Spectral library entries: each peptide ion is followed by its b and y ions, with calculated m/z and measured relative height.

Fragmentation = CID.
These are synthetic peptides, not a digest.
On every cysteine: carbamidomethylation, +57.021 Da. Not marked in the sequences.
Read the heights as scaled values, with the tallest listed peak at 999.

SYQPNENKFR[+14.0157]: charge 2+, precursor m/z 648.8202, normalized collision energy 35
- 189.135 20 [y(1)]
- 251.103 40 [b(2)]
- 336.203 40 [y(2)]
- 379.161 40 [b(3)]
- 411.217 10 [y(6)(2+)]
- 459.743 270 [y(7)(2+)]
- 464.298 20 [y(3)]
- 523.773 60 [y(8)(2+)]
- 554.757 50 [b(9)(2+)]
- 578.341 60 [y(4)]
- 590.257 90 [b(5)]
- 605.304 60 [y(9)(2+)]
- 707.383 30 [y(5)]
- 719.299 10 [b(6)]
- 821.426 40 [y(6)]
- 918.479 999 [y(7)]
- 1046.538 40 [y(8)]
- 1108.506 30 [b(9)]

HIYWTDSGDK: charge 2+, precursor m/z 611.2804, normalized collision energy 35
- 251.150 220 [b(2)]
- 262.140 50 [y(2)]
- 406.193 210 [y(4)]
- 414.214 40 [b(3)]
- 480.714 30 [b(8)(2+)]
- 486.209 10 [y(8)(2+)]
- 521.220 30 [y(5)]
- 538.228 10 [b(9)(2+)]
- 542.751 20 [y(9)(2+)]
- 600.293 30 [b(4)]
- 622.268 50 [y(6)]
- 701.341 20 [b(5)]
- 808.347 170 [y(7)]
- 816.367 200 [b(6)]
- 960.421 80 [b(8)]
- 971.411 999 [y(8)]
- 1075.448 60 [b(9)]
- 1084.495 140 [y(9)]

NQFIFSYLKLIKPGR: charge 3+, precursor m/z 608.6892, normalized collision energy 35
- 243.109 70 [b(2)]
- 329.193 30 [y(3)]
- 342.232 20 [y(6)(2+)]
- 390.177 80 [b(3)]
- 406.279 10 [y(7)(2+)]
- 457.288 50 [y(4)]
- 462.821 20 [y(8)(2+)]
- 503.261 60 [b(4)]
- 544.353 50 [y(9)(2+)]
- 570.372 90 [y(5)]
- 571.306 40 [b(9)(2+)]
- 587.869 130 [y(10)(2+)]
- 627.848 10 [b(10)(2+)]
- 650.330 20 [b(5)]
- 661.403 180 [y(11)(2+)]
- 683.456 40 [y(6)]
- 684.390 20 [b(11)(2+)]
- 717.945 350 [y(12)(2+)]
- 748.437 20 [b(12)(2+)]
- 791.479 999 [y(13)(2+)]
- 796.964 20 [b(13)(2+)]
- 811.551 10 [y(7)]
- 825.474 30 [b(14)(2+)]
- 855.509 20 [y(14)(2+)]

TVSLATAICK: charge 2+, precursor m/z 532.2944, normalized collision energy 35
- 201.123 200 [b(2)]
- 288.155 40 [b(3)]
- 307.143 60 [y(2)]
- 401.239 30 [b(4)]
- 420.228 80 [y(3)]
- 432.236 60 [y(8)(2+)]
- 472.277 60 [b(5)]
- 481.771 10 [y(9)(2+)]
- 491.265 90 [y(4)]
- 573.324 30 [b(6)]
- 592.312 200 [y(5)]
- 644.361 30 [b(7)]
- 663.349 250 [y(6)]
- 757.445 20 [b(8)]
- 776.433 80 [y(7)]
- 863.466 999 [y(8)]
- 917.476 40 [b(9)]

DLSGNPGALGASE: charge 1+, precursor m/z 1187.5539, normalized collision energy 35
- 476.235 20 [y(5)]
- 547.272 10 [y(6)]
- 701.346 999 [y(8)]
- 712.326 140 [b(8)]
- 815.389 40 [y(9)]
- 825.410 440 [b(9)]
- 872.411 60 [y(10)]
- 882.432 100 [b(10)]
- 953.469 450 [b(11)]
- 959.443 80 [y(11)]
- 1040.501 270 [b(12)]
- 1072.527 10 [y(12)]